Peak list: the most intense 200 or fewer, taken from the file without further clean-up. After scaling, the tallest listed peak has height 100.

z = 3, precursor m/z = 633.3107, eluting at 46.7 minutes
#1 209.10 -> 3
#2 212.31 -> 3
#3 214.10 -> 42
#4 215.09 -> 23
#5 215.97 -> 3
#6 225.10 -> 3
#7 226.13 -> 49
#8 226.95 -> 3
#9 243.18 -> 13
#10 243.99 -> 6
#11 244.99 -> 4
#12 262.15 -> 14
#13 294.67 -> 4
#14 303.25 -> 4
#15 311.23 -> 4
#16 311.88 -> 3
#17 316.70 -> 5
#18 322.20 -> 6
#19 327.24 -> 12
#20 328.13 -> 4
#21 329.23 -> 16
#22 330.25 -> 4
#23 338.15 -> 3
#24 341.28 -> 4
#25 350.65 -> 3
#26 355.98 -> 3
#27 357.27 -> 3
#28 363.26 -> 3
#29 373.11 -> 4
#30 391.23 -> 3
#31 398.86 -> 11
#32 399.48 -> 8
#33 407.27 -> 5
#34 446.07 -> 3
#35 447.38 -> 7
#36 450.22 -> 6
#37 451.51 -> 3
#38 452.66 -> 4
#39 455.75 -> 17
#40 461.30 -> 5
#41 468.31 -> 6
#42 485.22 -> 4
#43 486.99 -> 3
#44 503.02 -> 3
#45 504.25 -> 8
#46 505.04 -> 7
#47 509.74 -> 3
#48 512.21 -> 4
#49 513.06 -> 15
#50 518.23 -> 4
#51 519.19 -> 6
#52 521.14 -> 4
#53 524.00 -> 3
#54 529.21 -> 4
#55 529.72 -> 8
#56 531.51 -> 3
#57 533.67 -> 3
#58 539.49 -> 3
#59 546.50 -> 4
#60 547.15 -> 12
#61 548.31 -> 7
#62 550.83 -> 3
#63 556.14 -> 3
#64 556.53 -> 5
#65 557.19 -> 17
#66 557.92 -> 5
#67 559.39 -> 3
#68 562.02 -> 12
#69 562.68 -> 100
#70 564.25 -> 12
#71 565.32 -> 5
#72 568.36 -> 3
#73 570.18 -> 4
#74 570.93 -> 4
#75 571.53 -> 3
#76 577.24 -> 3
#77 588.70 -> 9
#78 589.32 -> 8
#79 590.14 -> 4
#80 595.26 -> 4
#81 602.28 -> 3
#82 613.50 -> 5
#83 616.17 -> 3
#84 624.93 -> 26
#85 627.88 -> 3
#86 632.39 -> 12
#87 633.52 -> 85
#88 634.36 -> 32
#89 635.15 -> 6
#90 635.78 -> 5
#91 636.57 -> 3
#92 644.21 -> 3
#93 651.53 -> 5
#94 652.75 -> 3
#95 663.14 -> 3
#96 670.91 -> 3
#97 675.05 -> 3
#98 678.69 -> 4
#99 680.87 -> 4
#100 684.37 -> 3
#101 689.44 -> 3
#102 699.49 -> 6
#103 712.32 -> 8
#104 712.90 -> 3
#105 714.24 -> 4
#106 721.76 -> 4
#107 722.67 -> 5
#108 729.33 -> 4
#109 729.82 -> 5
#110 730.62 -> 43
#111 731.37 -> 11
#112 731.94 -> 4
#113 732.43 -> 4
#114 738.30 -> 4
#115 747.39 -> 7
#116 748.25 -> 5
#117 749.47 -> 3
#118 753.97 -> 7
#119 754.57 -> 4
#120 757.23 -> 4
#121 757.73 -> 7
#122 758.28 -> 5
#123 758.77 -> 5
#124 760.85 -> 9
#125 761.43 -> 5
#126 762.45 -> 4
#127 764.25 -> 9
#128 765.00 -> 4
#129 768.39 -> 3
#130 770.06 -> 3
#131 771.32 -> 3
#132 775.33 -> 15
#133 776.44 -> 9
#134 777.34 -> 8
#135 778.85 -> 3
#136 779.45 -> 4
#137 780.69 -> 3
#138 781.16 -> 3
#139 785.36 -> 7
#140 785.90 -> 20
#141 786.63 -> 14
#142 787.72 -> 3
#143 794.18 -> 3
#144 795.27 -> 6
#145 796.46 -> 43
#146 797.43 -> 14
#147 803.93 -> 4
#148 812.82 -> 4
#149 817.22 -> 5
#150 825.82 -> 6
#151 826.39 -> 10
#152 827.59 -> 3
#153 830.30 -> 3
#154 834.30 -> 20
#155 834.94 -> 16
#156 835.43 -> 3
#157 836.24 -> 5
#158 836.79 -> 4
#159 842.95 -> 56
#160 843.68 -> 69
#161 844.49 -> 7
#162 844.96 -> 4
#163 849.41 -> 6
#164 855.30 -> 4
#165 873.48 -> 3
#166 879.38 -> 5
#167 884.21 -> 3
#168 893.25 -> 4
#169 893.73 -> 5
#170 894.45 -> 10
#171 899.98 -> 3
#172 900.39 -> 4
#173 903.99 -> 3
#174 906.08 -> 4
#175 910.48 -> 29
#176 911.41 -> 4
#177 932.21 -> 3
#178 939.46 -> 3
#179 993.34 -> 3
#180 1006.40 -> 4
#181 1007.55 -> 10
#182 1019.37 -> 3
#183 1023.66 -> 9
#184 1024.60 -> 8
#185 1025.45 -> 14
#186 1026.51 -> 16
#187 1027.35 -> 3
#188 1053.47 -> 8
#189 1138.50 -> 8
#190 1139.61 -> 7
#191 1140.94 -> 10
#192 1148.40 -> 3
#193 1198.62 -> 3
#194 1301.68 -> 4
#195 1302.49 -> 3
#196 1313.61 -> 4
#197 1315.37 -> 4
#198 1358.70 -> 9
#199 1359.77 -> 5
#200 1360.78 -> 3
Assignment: VNPQTGYIDYDKLEDK
Match confidence: very high
Not ruled out: none found
Error: -0.1 ppm | Intensity explained: 25% | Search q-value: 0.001 | Neutral mass: 1896.910 Da
Peak identities: 214.10 is b2+, 262.15 is y2+, 311.23 is b3+, 391.23 is y3+, 455.75 is y7++, 504.25 is y4+, 513.06 is y8++, 562.68 is y14+++, 624.93 is b11-H2O++, 730.62 is y12++, 747.39 is y6+, 842.95 is y14++, 873.48 is b8+, 910.48 is y7+, 911.41 is y7+ M+1, 1025.45 is y8+, 1138.50 is y9+, 1301.68 is y10+, 1302.49 is y10+ M+1, 1358.70 is y11+, 1359.77 is y11+ M+1

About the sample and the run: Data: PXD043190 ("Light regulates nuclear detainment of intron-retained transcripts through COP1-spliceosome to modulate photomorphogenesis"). Sample: Arabidopsis thaliana. Conditions of this sample: genotype: DCS6 overexpression (YFP tag); treatment: immunoprecipitation bait DCS6 (YFP tag). For digestion, trypsin was used. Measured on Orbitrap Fusion (HCD). Low-resolution MS/MS; allow 0.5 m/z on fragment masses.